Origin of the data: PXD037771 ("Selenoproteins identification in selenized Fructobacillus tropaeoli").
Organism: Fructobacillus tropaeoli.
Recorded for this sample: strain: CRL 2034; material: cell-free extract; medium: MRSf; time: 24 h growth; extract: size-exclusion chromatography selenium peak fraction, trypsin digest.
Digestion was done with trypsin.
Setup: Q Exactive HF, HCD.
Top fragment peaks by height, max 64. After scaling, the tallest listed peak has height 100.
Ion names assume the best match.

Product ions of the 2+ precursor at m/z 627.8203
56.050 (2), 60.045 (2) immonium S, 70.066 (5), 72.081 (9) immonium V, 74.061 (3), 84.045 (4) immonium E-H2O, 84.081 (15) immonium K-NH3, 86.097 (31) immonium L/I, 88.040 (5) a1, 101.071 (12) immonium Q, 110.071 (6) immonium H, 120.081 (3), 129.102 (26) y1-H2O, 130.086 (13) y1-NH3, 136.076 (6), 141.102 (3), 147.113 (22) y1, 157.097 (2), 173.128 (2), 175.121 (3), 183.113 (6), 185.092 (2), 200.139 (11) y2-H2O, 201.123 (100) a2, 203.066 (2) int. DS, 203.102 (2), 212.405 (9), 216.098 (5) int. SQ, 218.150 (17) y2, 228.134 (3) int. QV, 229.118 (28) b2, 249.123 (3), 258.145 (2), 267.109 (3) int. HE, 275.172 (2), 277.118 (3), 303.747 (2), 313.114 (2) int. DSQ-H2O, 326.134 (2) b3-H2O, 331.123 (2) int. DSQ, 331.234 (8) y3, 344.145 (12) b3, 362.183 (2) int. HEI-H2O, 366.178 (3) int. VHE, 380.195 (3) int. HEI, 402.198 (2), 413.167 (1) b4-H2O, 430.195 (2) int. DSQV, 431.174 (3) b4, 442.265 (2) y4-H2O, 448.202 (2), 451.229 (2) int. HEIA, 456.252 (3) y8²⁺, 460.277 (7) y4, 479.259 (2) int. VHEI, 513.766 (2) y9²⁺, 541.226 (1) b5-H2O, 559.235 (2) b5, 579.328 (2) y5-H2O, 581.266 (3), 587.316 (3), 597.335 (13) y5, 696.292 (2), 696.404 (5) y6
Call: DLDSQVHEIAK [99%]
PTMs: none
Calculated monoisotopic mass: 1253.6252 Da
Precursor mass error: +0.7 ppm
Matched intensity: 85%
Cleavages seen: 9 of 10
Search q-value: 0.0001
Organism: Fructobacillus tropaeoli
Precursor neutral mass: 1253.626 Da